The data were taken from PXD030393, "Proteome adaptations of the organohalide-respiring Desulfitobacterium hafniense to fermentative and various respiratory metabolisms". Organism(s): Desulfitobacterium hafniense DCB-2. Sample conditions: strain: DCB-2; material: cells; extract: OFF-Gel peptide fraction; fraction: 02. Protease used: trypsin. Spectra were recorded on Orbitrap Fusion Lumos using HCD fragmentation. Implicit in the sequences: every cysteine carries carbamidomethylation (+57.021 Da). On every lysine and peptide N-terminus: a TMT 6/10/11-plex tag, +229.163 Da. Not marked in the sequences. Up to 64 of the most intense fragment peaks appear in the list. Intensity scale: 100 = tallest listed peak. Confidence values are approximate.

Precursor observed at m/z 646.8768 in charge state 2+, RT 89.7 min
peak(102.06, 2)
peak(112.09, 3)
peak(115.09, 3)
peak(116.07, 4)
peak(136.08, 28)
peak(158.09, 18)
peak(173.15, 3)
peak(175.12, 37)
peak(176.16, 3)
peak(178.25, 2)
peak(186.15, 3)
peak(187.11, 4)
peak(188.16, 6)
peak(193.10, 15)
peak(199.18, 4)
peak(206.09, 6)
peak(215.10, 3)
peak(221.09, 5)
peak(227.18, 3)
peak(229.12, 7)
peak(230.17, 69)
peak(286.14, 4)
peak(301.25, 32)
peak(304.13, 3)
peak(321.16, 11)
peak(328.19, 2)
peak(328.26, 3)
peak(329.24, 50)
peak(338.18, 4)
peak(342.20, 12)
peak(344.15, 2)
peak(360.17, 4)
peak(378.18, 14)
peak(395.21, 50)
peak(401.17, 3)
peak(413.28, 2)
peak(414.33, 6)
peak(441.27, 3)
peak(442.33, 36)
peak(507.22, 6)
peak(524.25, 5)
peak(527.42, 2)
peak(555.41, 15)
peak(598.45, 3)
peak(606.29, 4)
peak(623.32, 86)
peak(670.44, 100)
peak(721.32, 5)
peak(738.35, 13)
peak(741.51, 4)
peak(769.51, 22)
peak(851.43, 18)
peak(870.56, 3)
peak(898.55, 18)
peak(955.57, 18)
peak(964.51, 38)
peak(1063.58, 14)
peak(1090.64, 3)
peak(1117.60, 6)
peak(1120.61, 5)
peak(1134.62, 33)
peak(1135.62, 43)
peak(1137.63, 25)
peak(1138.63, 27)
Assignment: VIIDVEGYR
Certainty: 0.99
Modified residues: only the fixed ones; Monoisotopic mass: 1291.7339 Da; Precursor mass error: +4.0 ppm; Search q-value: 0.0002; Protein match: RNA-binding protein KhpB (khpB, B8G0L4); Position in protein: 132-140
Peak assignments:
peak(102.06, 2) "imm(E)"
peak(112.09, 3) "imm(R-NH3)"
peak(115.09, 3) "?"
peak(116.07, 4) "?"
peak(136.08, 28) "imm(Y)"
peak(158.09, 18) "y1-NH3"
peak(173.15, 3) "?"
peak(175.12, 37) "y1"
peak(176.16, 3) "?"
peak(178.25, 2) "?"
peak(186.15, 3) "?"
peak(187.11, 4) "internal DV-CO"
peak(188.16, 6) "?"
peak(193.10, 15) "internal GY-CO"
peak(199.18, 4) "internal II-CO"
peak(206.09, 6) "?"
peak(215.10, 3) "internal DV"
peak(221.09, 5) "internal GY"
peak(227.18, 3) "internal II"
peak(229.12, 7) "internal ID"
peak(230.17, 69) "intact tag"
peak(286.14, 4) "internal VEG"
peak(301.25, 32) "a1"
peak(304.13, 3) "?"
peak(321.16, 11) "y2-NH3"
peak(328.19, 2) "internal IDV"
peak(328.26, 3) "?"
peak(329.24, 50) "b1"
peak(338.18, 4) "y2"
peak(342.20, 12) "internal IID"
peak(344.15, 2) "internal DVE"
peak(360.17, 4) "?"
peak(378.18, 14) "y3-NH3"
peak(395.21, 50) "y3"
peak(401.17, 3) "internal DVEG"
peak(413.28, 2) "?"
peak(414.33, 6) "a2"
peak(441.27, 3) "internal IIDV"
peak(442.33, 36) "b2"
peak(507.22, 6) "y4-NH3"
peak(524.25, 5) "y4"
peak(527.42, 2) "a3"
peak(555.41, 15) "b3"
peak(598.45, 3) "?"
peak(606.29, 4) "y5-NH3"
peak(623.32, 86) "y5"
peak(670.44, 100) "b4"
peak(721.32, 5) "y6-NH3"
peak(738.35, 13) "y6"
peak(741.51, 4) "a5"
peak(769.51, 22) "b5"
peak(851.43, 18) "y7"
peak(870.56, 3) "a6"
peak(898.55, 18) "b6"
peak(955.57, 18) "b7"
peak(964.51, 38) "y8"
peak(1063.58, 14) "?"
peak(1090.64, 3) "?"
peak(1117.60, 6) "?"
peak(1120.61, 5) "?"
peak(1134.62, 33) "?"
peak(1135.62, 43) "?"
peak(1137.63, 25) "?"
peak(1138.63, 27) "?"